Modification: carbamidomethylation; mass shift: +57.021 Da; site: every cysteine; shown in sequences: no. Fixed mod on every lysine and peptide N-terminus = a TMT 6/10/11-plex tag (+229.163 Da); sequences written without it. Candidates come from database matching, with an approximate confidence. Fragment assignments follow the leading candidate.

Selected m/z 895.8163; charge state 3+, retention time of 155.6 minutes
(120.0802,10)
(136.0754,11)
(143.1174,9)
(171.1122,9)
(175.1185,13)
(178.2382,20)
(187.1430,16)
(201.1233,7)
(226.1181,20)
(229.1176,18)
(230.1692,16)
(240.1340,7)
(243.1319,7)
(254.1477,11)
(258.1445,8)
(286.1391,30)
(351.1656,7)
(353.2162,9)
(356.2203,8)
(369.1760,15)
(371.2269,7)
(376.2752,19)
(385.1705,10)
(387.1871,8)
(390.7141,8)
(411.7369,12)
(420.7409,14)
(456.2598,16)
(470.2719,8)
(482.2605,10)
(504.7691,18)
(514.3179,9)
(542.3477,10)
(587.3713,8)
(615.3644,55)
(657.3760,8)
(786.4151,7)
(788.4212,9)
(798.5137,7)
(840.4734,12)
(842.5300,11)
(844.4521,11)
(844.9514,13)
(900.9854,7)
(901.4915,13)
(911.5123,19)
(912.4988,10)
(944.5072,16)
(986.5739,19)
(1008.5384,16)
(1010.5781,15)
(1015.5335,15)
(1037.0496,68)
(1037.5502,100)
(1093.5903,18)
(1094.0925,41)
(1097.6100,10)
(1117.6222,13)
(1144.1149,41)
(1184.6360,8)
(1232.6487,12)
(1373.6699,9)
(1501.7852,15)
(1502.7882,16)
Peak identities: y_1 +R (175.1185), y_8 (798.5137), y_10 +GM (986.5739), y_11 +M (1117.6222), y_12 +D (1232.6487), y_15 +PTA (1501.7852), b_3 +VAN (514.3179), b_4 +T (615.3644), b_6 +PQ (840.4734), b_7 +A (911.5123), b_8 +V (1010.5781), b_9 +S (1097.6100), b_10 +S (1184.6360), a_4 (587.3713), int(AVS-H2O) (240.1340), int(AVS) (258.1445), int(SPT) (286.1391), int(PTAD) (385.1705), whole tag (230.1692), y_15 isotope (1502.7882)
Leading candidate: VANTPQAVSSPTADMGMALLLAAAR
Reliability: confident
Elemental formula: C112[13C]4H198N31[15N]O36S2
Explained intensity: 30%
Cleavages seen: 12 of 24
Protein match: Glyoxylate and hydroxypyruvate reductase (LOC102902085, A0ABI7VSW4)
Location: 130-154
Precursor neutral mass: 2684.427 Da

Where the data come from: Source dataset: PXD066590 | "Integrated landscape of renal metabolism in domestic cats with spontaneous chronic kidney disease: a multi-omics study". Organism of origin: Felis catus. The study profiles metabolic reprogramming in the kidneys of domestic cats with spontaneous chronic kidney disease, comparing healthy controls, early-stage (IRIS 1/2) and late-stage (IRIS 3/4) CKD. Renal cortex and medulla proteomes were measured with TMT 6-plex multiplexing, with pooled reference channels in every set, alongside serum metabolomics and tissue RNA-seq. Digestion was done with trypsin. The instrument was Orbitrap Fusion Lumos.